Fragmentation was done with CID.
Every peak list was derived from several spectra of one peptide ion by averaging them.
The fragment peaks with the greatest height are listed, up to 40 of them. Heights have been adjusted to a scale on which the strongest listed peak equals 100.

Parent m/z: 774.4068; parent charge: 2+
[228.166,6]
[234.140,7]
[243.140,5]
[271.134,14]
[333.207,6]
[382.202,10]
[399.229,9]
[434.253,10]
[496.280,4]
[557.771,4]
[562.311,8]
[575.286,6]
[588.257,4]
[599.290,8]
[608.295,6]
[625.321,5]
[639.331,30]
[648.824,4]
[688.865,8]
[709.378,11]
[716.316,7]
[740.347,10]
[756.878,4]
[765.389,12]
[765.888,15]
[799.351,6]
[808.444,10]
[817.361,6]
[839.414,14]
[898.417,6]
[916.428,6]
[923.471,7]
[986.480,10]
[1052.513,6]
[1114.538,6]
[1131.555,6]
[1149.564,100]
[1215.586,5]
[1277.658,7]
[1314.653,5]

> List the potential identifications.
1. GNVKPEDVFQTVSK [99%]

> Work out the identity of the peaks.
234.140 = y2, 333.207 = y3, 434.253 = y4, 562.311 = y5, 709.378 = y6, 808.444 = y7, 923.471 = y8, 1052.513 = y9, 1149.564 = y10, 575.286 = y10(2+), 1277.658 = y11, 639.331 = y11(2+), 688.865 = y12(2+), 271.134 = b3, 399.229 = b4, 496.280 = b5, 625.321 = b6, 740.347 = b7, 839.414 = b8, 986.480 = b9, 1114.538 = b10, 557.771 = b10(2+), 1215.586 = b11, 608.295 = b11(2+), 1314.653 = b12, 1131.555 = y10-H2O, 382.202 = b4-NH3, 599.290 = b11-H2O(2+), 648.824 = b12-H2O(2+), 243.140 = a3, 765.389 = p-H2O(2+), 765.888 = p-NH3(2+), 228.166 = internal VK, 588.257 = internal PEDVF, 716.316 = internal PEDVFQ